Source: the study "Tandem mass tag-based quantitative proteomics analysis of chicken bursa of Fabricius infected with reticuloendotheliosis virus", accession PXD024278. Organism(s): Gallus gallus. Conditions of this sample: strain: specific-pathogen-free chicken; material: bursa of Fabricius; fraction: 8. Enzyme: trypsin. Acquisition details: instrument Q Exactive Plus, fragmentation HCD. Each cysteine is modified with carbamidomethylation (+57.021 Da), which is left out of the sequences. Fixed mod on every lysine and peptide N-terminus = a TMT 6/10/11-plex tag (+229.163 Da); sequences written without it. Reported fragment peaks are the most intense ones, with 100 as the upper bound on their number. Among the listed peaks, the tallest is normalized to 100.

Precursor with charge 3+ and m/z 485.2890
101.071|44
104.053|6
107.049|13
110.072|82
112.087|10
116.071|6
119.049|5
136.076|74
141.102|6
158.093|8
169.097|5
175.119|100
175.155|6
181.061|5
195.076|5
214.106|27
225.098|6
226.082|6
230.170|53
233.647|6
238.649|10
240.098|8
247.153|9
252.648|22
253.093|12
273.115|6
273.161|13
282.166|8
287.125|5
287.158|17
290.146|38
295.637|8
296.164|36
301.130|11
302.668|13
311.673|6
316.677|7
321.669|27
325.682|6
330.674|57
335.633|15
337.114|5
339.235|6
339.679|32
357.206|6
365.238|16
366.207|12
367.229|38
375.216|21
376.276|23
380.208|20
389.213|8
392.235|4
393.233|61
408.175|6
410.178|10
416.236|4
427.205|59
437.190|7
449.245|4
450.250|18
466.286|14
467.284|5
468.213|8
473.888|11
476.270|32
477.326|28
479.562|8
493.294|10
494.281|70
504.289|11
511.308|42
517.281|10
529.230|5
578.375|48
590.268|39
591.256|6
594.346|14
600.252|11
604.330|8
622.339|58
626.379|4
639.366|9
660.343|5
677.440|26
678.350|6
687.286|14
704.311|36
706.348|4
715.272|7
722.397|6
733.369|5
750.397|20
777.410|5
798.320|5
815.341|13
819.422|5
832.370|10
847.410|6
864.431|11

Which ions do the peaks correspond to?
{"376.28": "y1", "477.33": "y2", "578.38": "y3", "677.44": "y4", "367.23": "b1", "504.29": "b2", "252.65": "b2++", "296.16": "b3++", "678.35": "b4", "339.68": "b4++", "389.21": "b5++", "287.16": "b3-H2O++", "660.34": "b4-H2O", "330.67": "b4-H2O++", "380.21": "b5-H2O++", "339.24": "a1", "110.07": "imm(H)", "230.17": "tag ion"}

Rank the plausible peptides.
HHSSVVTTK - 0.99
Looks chimeric with: YTQQNYHDR/3 at m/z 485.24, with y1 175.12, y2 290.15, y3 427.21, b2 494.28, y4 590.27, b3 622.34, y5 704.31, b4 750.40, y6 832.37